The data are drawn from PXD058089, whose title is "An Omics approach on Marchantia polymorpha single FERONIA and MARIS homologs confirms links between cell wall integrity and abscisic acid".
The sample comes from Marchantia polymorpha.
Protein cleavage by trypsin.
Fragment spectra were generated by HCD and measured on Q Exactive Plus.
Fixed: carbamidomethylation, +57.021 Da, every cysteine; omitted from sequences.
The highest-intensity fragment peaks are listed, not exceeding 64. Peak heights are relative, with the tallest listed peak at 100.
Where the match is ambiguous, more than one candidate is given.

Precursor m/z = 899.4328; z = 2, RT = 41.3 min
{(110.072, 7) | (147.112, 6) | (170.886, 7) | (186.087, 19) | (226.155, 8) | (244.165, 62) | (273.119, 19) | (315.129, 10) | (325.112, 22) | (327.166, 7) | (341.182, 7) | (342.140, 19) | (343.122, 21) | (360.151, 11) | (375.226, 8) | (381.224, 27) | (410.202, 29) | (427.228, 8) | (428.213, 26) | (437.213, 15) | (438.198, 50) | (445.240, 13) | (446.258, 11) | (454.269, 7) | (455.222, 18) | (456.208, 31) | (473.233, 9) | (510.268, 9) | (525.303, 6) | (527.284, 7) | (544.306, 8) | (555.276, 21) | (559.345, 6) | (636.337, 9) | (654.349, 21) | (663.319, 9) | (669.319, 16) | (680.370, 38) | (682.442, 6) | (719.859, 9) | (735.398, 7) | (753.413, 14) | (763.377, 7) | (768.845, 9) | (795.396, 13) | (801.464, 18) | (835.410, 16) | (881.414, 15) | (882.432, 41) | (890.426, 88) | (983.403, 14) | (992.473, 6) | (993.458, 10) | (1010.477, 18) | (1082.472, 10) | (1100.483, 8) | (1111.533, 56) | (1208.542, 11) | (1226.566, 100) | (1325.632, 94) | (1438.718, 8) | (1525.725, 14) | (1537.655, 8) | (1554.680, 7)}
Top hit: QGSSIVDTQSDGIEHPK
Confidence in the match: secure
Not ruled out: none in contention
Modified residues: none
Chemical formula: C74H120N22O30
Cleavages seen: 15 of 16
Species: Marchantia polymorpha
Precursor neutral mass: 1796.851 Da
Order not fixed by the main ion series: G12-I13
Peak assignments:
1226.57	y11
1325.63	y12
890.43	prec-H2O++
244.17	y2
1111.53	y10
882.43	y8
680.37	y6
456.21	b5-NH3
381.22	y3
555.28	b6-NH3
343.12	b4-NH3
342.14	b4-H2O
186.09	b2
273.12	b3
1010.48	y9
455.22	b5-H2O
669.32	b7-H2O
835.41	y16++
437.21	internal GIEH
1525.73	y14
795.40	y7
445.24	a5
1208.54	y11-H2O
360.15	b4
993.46	y9-NH3
473.23	b5
510.27	y4
768.85	b15-H2O++
719.86	y13++
663.32	y12++
226.16	y2-H2O
1438.72	y13
1537.66	b15-NH3
1100.48	b11-H2O
1554.68	b15
110.07	imm H
763.38	y14++
147.11	y1
992.47	y9-H2O